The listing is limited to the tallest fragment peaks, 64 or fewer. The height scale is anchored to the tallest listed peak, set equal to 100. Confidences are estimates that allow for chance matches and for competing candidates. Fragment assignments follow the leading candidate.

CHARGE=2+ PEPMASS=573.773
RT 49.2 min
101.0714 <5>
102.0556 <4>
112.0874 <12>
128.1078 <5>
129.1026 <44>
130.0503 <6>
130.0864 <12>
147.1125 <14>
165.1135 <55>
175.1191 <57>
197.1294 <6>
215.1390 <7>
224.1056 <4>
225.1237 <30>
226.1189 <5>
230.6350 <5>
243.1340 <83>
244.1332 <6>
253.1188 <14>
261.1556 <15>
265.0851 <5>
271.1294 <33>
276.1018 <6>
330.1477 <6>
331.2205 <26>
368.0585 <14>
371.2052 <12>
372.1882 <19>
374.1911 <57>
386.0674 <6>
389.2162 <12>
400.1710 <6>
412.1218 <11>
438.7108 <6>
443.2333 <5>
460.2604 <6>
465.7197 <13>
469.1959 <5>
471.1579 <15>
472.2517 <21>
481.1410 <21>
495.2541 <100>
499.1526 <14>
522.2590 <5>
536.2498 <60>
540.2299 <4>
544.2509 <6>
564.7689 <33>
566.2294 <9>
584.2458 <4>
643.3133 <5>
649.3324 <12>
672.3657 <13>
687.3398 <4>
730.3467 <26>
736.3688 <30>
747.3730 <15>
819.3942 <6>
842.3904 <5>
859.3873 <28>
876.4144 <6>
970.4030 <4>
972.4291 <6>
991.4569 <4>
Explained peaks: {"175.12": "y1 +R", "331.22": "y2 +R", "460.26": "y3 +E", "747.37": "y6 +SAE", "374.19": "y6 2+", "876.41": "y7 +E", "438.71": "y7 2+", "495.25": "y8 2+ +L", "271.13": "b2 +[+42.0106]-DL", "400.17": "b3 +E", "972.43": "b8", "443.23": "y3-NH3", "643.31": "y5-NH3", "730.35": "y6-NH3", "859.39": "y7-NH3", "253.12": "b2-H2O", "469.20": "b4-H2O", "540.23": "b5-H2O", "130.05": "a1", "243.13": "a2", "564.77": "parent-H2O 2+", "102.06": "immonium E", "112.09": "immonium R-NH3"}
Peptide candidates:
1. [+42.0106]-DLESAEERR [0.80]
2. none of these [0.20]

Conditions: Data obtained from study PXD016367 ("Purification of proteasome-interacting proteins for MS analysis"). The biological source of the sample is Homo sapiens. Sample conditions: strain: HCT116; material: cells; genotype: PSMD6-EGFP-3xFLAG knock-in (homozygous); treatment: formaldehyde cross-linking 0.2%; extract: anti-FLAG pull-down, FLAG peptide elution. Digestion: trypsin. MS/MS on Q Exactive, fragmentation by HCD.